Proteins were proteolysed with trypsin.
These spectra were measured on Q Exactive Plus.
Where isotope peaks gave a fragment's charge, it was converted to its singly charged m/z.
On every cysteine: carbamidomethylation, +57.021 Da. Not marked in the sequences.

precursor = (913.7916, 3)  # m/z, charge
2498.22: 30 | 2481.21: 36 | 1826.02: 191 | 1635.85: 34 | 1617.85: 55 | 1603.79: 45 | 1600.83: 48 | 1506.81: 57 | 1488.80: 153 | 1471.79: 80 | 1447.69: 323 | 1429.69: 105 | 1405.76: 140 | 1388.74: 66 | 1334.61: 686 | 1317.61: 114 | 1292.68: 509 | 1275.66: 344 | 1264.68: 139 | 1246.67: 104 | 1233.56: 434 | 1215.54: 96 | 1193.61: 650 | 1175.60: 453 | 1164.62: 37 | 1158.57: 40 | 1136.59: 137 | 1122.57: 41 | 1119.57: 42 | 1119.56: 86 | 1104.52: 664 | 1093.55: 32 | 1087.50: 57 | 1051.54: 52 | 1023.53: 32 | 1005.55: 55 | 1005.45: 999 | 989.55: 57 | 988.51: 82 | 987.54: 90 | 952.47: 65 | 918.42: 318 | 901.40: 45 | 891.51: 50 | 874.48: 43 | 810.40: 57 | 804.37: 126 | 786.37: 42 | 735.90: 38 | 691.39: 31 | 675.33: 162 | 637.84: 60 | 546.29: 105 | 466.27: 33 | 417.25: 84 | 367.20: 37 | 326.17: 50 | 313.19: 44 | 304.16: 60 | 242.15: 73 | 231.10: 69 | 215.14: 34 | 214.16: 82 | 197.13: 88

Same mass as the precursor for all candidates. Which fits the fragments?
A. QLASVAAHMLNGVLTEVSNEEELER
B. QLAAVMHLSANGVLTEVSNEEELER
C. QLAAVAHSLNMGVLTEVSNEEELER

QLAAVAHSLNMGVLTEVSNEEELER, listed as C. b and y ions matched to peaks: 21 for A, 21 for B and 24 for C.

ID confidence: 99%
Fragment matches:
ion	m/z
int(LT-H2O)	197.13
a2	214.16
int(LT)	215.14
int(TE)	231.10
b2	242.15
y2	304.16
b3	313.19
b4-NH3	367.20
y3	417.25
b5-NH3	466.27
y4	546.29
b13-H2O++	637.84
y5	675.33
b7	691.39
y6-H2O	786.37
y6	804.37
b9-NH3	874.48
b9	891.51
y7-NH3	901.40
y7	918.42
b10-H2O	987.54
y8	1005.45
b10	1005.55
y9-NH3	1087.50
y9	1104.52
b11-NH3	1119.56
b11	1136.59
b12-H2O	1175.60
b12	1193.61
y10-H2O	1215.54
y10	1233.56
a13	1264.68
b13-NH3	1275.66
b13	1292.68
y11	1334.61
b14-NH3	1388.74
b14	1405.76
y12-H2O	1429.69
y12	1447.69
b15-H2O	1488.80
b15	1506.81
y14	1603.79
b16-H2O	1617.85
b16	1635.85
y23-NH3	2481.21
y23	2498.22